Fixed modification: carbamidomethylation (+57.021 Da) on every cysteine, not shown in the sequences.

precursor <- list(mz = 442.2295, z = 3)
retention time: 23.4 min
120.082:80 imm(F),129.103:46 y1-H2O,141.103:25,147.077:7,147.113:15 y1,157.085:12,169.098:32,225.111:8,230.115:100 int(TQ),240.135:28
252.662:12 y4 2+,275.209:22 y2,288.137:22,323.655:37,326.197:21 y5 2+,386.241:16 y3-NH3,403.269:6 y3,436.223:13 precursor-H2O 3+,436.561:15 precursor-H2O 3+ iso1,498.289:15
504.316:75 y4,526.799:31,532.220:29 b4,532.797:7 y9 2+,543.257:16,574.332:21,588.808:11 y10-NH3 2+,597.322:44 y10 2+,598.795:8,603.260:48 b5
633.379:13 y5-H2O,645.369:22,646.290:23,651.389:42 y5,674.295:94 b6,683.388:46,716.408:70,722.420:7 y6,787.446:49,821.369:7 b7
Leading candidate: MERDAAFTQKK, 0.99
Elemental formula: C56H93N17O18S | Calculated monoisotopic mass: 1323.6605 Da | Bond coverage: 9 of 10 | Organism: Homo sapiens | Residues whose order the peaks leave open: R3-D4

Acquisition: The sample analysed here came from Homo sapiens. The protease here was trypsin. Peptide fragmentation: HCD.